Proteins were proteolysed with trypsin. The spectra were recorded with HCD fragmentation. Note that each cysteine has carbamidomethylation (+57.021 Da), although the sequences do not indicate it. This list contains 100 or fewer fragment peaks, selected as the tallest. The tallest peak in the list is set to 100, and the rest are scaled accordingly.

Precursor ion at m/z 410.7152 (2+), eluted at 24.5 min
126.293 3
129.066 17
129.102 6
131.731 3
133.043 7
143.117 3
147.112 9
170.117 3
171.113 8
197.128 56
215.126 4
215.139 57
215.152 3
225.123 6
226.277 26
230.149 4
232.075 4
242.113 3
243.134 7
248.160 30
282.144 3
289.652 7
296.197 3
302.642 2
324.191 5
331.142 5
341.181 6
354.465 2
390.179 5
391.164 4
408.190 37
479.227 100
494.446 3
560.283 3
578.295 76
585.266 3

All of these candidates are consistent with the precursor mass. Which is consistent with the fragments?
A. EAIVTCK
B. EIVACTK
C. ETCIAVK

B, EIVACTK.

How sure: 0.99
Fragment ions:
| m/z | ion |
|---|---|
| 129.10 | y1-H2O |
| 133.04 | imm C(cam) |
| 143.12 | internal-VA-CO |
| 147.11 | y1 |
| 171.11 | internal-VA |
| 215.14 | a2 |
| 225.12 | b2-H2O |
| 230.15 | y2-H2O |
| 232.08 | internal-AC |
| 243.13 | b2 |
| 248.16 | y2 |
| 289.65 | y5++ |
| 324.19 | b3-H2O |
| 331.14 | internal-VAC |
| 390.18 | y3-H2O |
| 391.16 | y3-NH3 |
| 408.19 | y3 |
| 479.23 | y4 |
| 560.28 | y5-H2O |
| 578.30 | y5 |